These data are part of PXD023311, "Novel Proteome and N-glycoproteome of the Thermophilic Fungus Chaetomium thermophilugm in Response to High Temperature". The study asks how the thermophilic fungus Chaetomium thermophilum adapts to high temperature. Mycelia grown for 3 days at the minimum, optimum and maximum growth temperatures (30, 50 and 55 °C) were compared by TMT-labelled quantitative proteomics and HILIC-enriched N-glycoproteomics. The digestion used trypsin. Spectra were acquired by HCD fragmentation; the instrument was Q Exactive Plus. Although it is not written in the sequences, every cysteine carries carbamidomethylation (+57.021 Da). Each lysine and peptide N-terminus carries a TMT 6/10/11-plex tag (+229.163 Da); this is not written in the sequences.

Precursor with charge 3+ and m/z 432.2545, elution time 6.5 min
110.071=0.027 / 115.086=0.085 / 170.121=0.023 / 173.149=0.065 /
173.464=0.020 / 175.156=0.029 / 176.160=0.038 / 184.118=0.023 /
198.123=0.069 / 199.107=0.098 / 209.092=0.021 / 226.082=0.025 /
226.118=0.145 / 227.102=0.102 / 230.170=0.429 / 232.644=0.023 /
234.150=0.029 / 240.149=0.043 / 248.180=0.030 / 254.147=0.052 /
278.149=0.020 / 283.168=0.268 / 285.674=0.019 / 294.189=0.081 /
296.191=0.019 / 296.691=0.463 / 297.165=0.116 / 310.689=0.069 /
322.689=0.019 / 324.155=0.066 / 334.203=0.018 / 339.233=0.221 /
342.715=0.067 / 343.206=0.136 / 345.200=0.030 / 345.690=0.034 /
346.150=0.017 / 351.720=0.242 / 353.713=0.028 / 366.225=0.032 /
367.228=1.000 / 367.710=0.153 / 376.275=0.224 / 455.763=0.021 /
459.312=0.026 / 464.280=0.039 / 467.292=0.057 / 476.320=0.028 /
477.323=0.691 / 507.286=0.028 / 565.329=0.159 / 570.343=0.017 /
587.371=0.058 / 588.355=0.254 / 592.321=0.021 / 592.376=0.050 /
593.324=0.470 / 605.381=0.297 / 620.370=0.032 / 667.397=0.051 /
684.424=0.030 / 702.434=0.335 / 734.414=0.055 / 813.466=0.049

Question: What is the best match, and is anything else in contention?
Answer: HPEPQTK (99%)

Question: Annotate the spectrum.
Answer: 110.071 imm H, 184.118 b1++, 198.123 PQ-CO internal, 199.107 PE-CO internal, 209.092 PE-H2O internal, 226.118 PQ internal, 227.102 PE internal, 230.170 whole tag, 232.644 b2++, 294.189 y3-H2O++, 297.165 b3++, 324.155 PEP internal, 339.233 a1, 342.715 y4-H2O++, 343.206 y4-NH3++, 345.690 b4++, 351.720 y4++, 367.228 b1, 376.275 y1, 455.763 y6-H2O++, 459.312 y2-H2O, 464.280 b2, 477.323 y2, 565.329 a3, 587.371 y3-H2O, 588.355 y3-NH3, 593.324 b3, 605.381 y3, 684.424 y4-H2O, 702.434 y4, 813.466 y5-H2O

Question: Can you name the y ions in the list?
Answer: y1, y2, y3 and y4.

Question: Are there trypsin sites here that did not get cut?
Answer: Zero.